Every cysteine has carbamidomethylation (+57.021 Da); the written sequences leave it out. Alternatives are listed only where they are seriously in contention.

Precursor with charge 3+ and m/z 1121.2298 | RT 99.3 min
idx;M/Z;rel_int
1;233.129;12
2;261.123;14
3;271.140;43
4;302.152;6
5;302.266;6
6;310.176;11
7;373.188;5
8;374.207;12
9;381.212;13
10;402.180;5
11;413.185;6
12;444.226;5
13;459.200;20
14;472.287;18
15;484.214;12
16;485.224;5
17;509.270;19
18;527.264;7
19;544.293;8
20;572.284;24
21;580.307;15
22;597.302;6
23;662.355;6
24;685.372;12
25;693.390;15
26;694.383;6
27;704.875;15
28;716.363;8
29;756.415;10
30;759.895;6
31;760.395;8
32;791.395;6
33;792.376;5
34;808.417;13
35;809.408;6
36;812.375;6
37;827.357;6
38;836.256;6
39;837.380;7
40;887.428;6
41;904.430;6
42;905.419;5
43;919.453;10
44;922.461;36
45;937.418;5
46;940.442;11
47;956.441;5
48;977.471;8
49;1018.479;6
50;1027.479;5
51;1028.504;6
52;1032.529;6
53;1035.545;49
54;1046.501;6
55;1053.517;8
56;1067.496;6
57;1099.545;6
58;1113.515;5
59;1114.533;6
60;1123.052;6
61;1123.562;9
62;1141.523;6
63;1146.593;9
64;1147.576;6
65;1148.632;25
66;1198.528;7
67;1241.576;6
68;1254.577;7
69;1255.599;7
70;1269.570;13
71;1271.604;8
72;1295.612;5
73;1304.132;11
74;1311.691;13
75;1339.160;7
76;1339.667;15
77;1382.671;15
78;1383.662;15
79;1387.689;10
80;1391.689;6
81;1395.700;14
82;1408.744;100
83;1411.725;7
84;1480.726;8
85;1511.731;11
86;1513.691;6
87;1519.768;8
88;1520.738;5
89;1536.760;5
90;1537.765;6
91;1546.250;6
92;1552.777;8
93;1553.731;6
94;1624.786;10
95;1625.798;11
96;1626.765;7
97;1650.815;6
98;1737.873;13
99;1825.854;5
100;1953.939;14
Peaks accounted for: y2 +YK = 310.176, y3 +A = 381.212, y5 +GA = 509.270, y6 +A = 580.307, y7 +L = 693.390, y8 +D = 808.417, y9 +N = 922.461, y10 +I = 1035.545, y11 +I = 1148.632, y12 +Y = 1311.691, y13 +P = 1408.744, y13^2 = 704.875, y16 +SNQ = 1737.873, y20^2 = 1123.052, y24^2 = 1339.160, y25^2 +L = 1395.700, b3 +AAQ = 271.140, b4 +M = 402.180, b5 +G = 459.200, b6 +I = 572.284, b7 +L = 685.372, b8 +A = 756.415, b10 +MM = 1018.479, b13 +VHE = 1383.662, b15 +QL = 1624.786, b17 +SN = 1825.854, b18 +Q = 1953.939, b18^2 = 977.471, b25^2 = 1391.689, y8-NH3 = 791.395, y14-NH3 = 1519.768, y14-H2O^2 = 759.895, y14-NH3^2 = 760.395, y28-NH3^2 = 1537.765, b11-H2O = 1099.545, b17-H2O^2 = 904.430, b25-H2O^2 = 1382.671, a6 = 544.293, int(PY-CO) = 233.129, int(PY) = 261.123, int(MGI) = 302.152, int(PYI) = 374.207, int(PYIIND) = 716.363, y20^2 isotope = 1123.562, y24^2 isotope = 1339.667, b15 isotope = 1625.798
ID: AAQMGILAMMVHEQLSNQPYIINDLAGAAYK
How sure: secure, 99%
Modified residues: none
Chemical formula: C148H237N39O44S3
Theoretical neutral mass: 3360.6669 Da
Mass error: +0.2 ppm
Matched intensity: 65%
Neutral mass: 3360.668 Da
Order taken from the database: A1-Q3, H12-E13, Q14-L15, S16-N17, G27-A28, Y30-K31

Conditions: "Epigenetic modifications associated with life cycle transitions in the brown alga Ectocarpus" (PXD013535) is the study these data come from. The sample under study is from Ectocarpus siliculosus. Sample details: strain: Ec32; material: histones from isolated nuclei; extract: acid-extracted histones, SDS-PAGE gel band, protease digest. The digestion used trypsin. Instrument used: Q Exactive HF-X. Fragmentation used: HCD.